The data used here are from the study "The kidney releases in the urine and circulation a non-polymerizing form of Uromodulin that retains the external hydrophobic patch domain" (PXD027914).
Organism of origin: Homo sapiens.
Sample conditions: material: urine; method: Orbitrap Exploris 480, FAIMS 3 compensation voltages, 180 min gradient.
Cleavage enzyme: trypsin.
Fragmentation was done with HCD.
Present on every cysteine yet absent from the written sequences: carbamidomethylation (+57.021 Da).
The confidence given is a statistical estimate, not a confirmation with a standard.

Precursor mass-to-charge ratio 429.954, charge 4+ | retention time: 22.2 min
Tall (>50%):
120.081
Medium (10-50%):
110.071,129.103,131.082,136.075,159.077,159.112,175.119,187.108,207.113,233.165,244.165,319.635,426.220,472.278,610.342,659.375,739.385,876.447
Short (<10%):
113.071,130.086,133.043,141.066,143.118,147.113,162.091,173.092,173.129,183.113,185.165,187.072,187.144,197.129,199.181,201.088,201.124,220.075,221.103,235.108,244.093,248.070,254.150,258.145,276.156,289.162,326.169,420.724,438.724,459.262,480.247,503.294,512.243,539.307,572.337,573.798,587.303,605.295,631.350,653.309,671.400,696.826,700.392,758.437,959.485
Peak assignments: 175.12: y1 +R, 289.16: y2 +N, 426.22: y3 +H, 539.31: y4 +L, 610.34: y5 +A, 739.39: y6 +E, 876.45: y7 +H, 438.72: y7++, 512.24: y8++ +M(ox), 605.30: y10++ +SV, 959.49: y8-CH4SO, 480.25: y8-CH4SO++, 233.17: a2, 110.07: imm H, 120.08: imm F, 133.04: imm C(cam)
Peptide: IFSCSVM(ox)HEALHNR
Match probability: 98%
PTMs: oxidation on M7
Source protein: Immunoglobulin heavy constant gamma 3 (IGHG3, P01860)
Position in protein: 352-365
Neutral mass: 1715.787 Da